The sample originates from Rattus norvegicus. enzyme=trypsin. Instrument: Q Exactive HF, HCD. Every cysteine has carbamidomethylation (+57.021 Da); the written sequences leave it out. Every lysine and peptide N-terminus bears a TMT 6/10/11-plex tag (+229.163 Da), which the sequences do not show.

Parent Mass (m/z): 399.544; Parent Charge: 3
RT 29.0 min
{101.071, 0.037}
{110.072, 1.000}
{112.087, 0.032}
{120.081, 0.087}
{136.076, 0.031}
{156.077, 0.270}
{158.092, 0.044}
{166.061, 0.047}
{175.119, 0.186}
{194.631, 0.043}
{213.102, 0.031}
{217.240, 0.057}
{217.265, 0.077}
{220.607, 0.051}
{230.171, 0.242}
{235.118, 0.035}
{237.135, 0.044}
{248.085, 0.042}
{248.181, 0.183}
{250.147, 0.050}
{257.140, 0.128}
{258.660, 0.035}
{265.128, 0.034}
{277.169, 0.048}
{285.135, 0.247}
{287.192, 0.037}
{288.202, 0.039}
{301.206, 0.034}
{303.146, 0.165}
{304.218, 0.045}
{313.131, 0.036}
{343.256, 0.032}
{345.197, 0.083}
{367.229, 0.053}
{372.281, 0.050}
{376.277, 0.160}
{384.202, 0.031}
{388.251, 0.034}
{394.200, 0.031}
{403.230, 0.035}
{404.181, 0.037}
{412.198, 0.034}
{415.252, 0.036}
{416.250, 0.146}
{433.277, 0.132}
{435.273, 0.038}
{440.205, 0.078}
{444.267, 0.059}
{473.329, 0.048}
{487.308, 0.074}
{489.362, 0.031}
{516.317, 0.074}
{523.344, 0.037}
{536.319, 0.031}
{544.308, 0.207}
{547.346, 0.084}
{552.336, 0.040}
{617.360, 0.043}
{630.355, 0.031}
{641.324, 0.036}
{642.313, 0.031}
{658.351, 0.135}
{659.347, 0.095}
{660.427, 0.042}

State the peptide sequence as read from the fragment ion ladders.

At charge 3+, a precursor m/z of 399.544 gives a neutral mass of 1195.610 Da.

For the y series, read from the C-terminus and start from water plus a proton (19.018):
y1 156.077: +137.059 = H
y2 303.146: +147.069 = F
y3 440.205: +137.059 = H
Subtract the last y ion from the whole peptide (MH+): 756.41 = residues not identified by this step

b ions: N-terminus first, starting mass one proton (1.007):
b1 416.250: +415.243 = W with the terminal +229.16
b2 544.308: +128.058 = Q
b3 658.351: +114.043 = N

Across the two ladders, b 658.351 to the complement of y 440.205: 99.07 = V

The matched sequence, WQNVHFH, has a theoretical mass of 1195.609 Da.

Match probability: 98%
Assigned peaks: 101.071 [Q immonium], 110.072 [H immonium], 120.081 [F immonium], 156.077 [y1+], 220.607 [y3++], 230.171 [whole tag], 237.135 [int. VH], 285.135 [y2-H2O+], 303.146 [y2+], 384.202 [int. VHF], 388.251 [a1+], 416.250 [b1+], 440.205 [y3+], 516.317 [a2+], 544.308 [b2+], 630.355 [a3+], 641.324 [b3-NH3+], 658.351 [b3+]